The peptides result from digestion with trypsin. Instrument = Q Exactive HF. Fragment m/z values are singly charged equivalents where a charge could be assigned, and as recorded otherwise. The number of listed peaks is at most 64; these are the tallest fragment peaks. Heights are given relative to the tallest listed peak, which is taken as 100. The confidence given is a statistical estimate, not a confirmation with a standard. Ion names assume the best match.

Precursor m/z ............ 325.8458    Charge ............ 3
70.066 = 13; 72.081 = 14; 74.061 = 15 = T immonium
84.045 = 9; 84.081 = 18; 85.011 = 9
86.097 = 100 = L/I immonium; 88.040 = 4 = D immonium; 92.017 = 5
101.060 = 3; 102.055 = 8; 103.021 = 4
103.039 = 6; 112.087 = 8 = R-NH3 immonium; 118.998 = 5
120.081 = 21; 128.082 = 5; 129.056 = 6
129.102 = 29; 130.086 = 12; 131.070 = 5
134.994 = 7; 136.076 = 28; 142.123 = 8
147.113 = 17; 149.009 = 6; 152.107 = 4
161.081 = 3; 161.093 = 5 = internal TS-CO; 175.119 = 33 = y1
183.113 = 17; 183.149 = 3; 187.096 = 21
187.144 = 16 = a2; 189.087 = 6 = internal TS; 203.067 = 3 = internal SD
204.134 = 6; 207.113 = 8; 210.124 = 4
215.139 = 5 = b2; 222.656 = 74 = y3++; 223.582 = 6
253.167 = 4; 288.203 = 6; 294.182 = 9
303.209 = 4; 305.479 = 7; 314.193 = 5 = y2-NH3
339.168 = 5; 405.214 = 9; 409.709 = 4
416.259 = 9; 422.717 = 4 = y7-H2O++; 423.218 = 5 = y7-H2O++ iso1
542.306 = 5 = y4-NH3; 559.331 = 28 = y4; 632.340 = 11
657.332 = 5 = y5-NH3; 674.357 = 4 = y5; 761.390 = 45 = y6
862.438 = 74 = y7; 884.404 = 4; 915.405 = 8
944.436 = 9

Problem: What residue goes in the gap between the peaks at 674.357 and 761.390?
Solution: Delta = 87.033; match: serine (S) (residue mass 87.032).

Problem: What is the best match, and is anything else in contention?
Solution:
  LTSDDIRR, 0.99

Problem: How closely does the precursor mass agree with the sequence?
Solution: The calculated m/z comes out at 325.8454, for an error of +1.1 ppm.